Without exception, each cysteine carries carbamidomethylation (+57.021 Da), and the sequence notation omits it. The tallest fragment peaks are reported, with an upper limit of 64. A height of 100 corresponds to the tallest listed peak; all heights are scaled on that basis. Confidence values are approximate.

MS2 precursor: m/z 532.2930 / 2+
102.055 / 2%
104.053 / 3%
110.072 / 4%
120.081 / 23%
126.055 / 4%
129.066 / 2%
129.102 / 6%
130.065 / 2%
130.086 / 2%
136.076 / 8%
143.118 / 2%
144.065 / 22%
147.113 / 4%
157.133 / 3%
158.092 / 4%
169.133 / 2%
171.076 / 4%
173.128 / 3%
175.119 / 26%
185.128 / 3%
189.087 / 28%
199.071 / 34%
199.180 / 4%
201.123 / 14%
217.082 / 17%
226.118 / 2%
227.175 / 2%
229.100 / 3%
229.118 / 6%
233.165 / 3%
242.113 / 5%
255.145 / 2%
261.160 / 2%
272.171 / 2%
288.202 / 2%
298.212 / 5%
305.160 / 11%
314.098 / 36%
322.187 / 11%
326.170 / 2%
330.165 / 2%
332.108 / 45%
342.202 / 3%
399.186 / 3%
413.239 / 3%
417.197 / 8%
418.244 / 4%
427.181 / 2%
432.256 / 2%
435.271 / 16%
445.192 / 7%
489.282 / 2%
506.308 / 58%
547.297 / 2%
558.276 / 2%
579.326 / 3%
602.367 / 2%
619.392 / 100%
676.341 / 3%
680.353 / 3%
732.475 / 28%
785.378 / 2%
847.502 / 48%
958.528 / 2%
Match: no reliable match
Observed mass: 1062.571 Da

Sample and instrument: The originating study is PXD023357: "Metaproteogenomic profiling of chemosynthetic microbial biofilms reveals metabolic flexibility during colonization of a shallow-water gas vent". Sample conditions: organism: microbial mat metagenome (Epsilon- and Gammaproteobacteria); material: filamentous microbial biofilm; setting: shallow-water marine gas vent, about 3 m depth; extract: total protein, Laemmli buffer and urea, in-gel trypsin digest; method: label-free nanoLC-MS/MS, C18, Q Exactive HF, data-dependent acquisition. The sample was digested using trypsin.